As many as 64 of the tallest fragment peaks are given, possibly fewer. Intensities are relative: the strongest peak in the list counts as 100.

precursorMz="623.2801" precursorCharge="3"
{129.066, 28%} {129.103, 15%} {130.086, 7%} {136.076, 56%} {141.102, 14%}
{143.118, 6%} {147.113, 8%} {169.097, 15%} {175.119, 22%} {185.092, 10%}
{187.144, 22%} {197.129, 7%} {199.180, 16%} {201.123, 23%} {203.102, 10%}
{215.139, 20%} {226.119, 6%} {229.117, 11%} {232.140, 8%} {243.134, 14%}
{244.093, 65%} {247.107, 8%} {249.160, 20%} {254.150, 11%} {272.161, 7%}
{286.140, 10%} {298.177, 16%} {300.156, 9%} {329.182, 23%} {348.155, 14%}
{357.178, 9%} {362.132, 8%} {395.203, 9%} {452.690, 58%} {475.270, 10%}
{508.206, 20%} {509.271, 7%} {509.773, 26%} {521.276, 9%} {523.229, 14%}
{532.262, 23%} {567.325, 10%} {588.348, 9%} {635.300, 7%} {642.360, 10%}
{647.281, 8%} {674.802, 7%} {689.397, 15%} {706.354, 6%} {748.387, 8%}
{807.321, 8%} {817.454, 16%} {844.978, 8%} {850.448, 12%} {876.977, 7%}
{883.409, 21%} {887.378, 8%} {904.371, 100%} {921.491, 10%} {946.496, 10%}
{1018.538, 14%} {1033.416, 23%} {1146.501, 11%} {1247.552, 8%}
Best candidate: GADLYTTLEPC(+57.02)DHYGR (confidence 99%)
Modified residues: carbamidomethylation on C11
Chemical formula: C80H118N22O28S
Calculated monoisotopic mass: 1866.8207 Da
Mass error: -1.2 ppm
Matched intensity: 58%
Taxon: Myxococcus xanthus
Neutral mass: 1866.818 Da
Order taken from the database: G1-A2, C11-D12
Matched peaks:
129.066 b(2)
136.076 immonium Y
175.119 y(1)
185.092 internal TT-H2O
187.144 internal TL-CO
197.129 internal TL-H2O
201.123 internal DL-CO
203.102 internal TT
215.139 internal TL
229.117 internal DL
232.140 y(2)
243.134 internal LE
244.093 b(3)
329.182 a(4)
357.178 b(4)
395.203 y(3)
452.690 y(7)++
508.206 y(8)-H2O++
532.262 y(4)
674.802 y(11)++
807.321 y(6)
904.371 y(7)
1033.416 y(8)
1146.501 y(9)
1247.552 y(10)
Further peaks fit a co-eluting peptide: ADLEQTLSNVR, 2+, precursor 623.33. Ions: b(3) 300.156, y(5) 588.348, y(6) 689.397, y(7) 817.454, y(8) 946.496

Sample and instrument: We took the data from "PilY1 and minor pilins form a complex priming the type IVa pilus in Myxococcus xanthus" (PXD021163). Taxon: Myxococcus xanthus DK 1622. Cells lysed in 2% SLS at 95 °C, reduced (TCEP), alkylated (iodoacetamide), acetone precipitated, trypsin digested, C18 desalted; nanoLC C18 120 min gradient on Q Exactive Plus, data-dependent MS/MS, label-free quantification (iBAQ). Protease: trypsin.